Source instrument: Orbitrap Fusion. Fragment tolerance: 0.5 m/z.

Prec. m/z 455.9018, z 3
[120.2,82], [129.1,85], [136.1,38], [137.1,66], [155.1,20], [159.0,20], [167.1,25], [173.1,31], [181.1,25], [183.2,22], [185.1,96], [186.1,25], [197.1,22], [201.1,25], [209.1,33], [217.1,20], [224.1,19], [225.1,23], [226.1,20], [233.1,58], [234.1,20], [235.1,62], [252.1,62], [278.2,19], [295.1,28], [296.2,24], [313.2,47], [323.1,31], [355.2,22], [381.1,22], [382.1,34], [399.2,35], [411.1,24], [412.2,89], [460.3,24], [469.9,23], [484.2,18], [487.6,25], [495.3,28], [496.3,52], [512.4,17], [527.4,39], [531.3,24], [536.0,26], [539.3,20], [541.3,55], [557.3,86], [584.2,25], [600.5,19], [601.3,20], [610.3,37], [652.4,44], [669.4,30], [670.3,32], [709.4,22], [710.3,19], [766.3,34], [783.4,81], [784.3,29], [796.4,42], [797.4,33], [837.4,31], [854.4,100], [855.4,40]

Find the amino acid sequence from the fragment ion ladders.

Precursor m/z 455.9018 at 3+ works out to 1364.684 Da neutral mass.

y series, C-terminal end first, starting from the mass of water plus a proton (19.018):
y 185.1: +166.1 = residues left unassigned
y 313.2: +128.1 = K/Q
y 412.2: +99.0 = V
y 541.3: +129.1 = E
y 669.4: +128.1 = K/Q
y 783.4: +114.0 = N
y 854.4: +71.0 = A
Final y -> MH+: 511.3 = residues left unassigned

That gives <511.3>AN(K/Q)EV(K/Q)<166.1>; these steps do not settle the rest.

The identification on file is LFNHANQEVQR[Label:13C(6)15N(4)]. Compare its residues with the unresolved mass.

511.3 Da is LFNH, whose residues add up to 511.254.
166.1 Da is R[Label:13C(6)15N(4)], whose residues add up to 166.109.
The peptide's calculated mass is 1364.682 Da.

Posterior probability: 99%
Fragment matches: 120.2 immonium F | 167.1 y1-H2O | 185.1 y1 | 233.1 a2 | 313.2 y2 | 412.2 y3 | 496.3 y8++ | 527.4 b9++ | 541.3 y4 | 669.4 y5 | 783.4 y6 | 784.3 y6 iso1 | 854.4 y7 | 855.4 y7 iso1